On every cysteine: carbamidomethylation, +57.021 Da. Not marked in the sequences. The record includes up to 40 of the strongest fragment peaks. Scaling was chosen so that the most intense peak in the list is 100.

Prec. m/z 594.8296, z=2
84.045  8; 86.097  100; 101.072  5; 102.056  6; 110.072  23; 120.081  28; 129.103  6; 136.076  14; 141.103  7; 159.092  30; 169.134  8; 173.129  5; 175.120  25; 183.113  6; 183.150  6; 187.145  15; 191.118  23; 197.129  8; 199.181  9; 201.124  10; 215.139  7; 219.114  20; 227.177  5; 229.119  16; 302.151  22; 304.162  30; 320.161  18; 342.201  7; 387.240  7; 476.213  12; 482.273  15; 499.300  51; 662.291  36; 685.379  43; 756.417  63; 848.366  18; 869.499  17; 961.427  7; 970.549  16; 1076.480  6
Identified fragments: y1 +R = 175.120 | y4 +PIN = 499.300 | y5 +W = 685.379 | y6 +A = 756.417 | y7 +I = 869.499 | y8 +T = 970.549 | b2 +AF = 219.114 | b3 +T = 320.161 | y4-NH3 = 482.273 | b3-H2O = 302.151 | a2 = 191.118 | internal TI-CO = 187.145 | internal TI-H2O = 197.129 | internal TI = 215.139 | imm L/I = 86.097 | imm F = 120.081 | imm W = 159.092
Proposed peptide: AFTIAWPINR
Posterior probability: 99%
Runners-up: n/a
Mods: none
Chemical formula: C57H85N15O13
Theoretical neutral mass: 1187.6451 Da
Intensity explained: 66%
Cleavages seen: 6 of 9
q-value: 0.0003
Protein: Signal peptidase I (lepB1, A0ABY3YYB4)
Protein's organism: Streptomyces rimosus
Residues whose order the peaks leave open: A1-F2, P7-N9

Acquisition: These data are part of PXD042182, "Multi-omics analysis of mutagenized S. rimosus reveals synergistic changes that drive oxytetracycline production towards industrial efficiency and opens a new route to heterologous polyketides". Source species: Streptomyces rimosus subsp. rimosus. Sample details: material: cells. Protein cleavage by trypsin. Source instrument: Q Exactive HF. These are deconvoluted peaks, so an ion of higher charge, the precursor included, can appear at its 1+ m/z.